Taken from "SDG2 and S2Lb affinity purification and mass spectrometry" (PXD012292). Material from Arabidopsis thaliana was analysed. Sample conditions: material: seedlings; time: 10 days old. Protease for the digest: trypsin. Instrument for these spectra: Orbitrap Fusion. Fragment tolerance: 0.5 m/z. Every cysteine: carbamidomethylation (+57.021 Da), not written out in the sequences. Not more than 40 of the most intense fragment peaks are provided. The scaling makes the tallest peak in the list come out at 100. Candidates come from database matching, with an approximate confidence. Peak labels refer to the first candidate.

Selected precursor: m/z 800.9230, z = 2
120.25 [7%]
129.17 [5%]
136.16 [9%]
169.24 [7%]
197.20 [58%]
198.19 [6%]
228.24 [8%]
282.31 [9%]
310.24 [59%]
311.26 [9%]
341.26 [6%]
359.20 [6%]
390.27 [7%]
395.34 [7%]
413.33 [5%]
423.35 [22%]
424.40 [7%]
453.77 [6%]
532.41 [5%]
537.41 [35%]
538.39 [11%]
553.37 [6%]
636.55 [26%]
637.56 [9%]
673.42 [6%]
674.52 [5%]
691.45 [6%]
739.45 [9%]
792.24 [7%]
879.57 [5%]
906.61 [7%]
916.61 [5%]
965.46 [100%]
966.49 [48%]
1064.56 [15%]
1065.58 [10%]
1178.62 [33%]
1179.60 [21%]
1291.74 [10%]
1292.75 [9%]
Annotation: y8 965.46 | b3 310.24 | b2 197.20 | y8 iso1 966.49 | b5 537.41 | y10 1178.62 | b6 636.55 | b4 423.35 | y10 iso1 1179.60 | y9 1064.56 | b5 iso1 538.39 | y11 1291.74 | y9 iso1 1065.58 | a3 282.31 | b6 iso1 637.56 | imm. Y 136.16 | y6 739.45 | y11 iso1 1292.75 | a4 395.34 | a2 169.24 | y4 390.27 | b4 iso1 424.40 | y5 553.37 | y1-18 129.17
Best hit: [Delta:H(2)C(2)]-IGIINVPEWYDAGK
Reliability: 0.85
Mods: an acetaldehyde adduct on the N-terminus
Precursor mass error: +1.1 ppm
Measured neutral mass: 1599.831 Da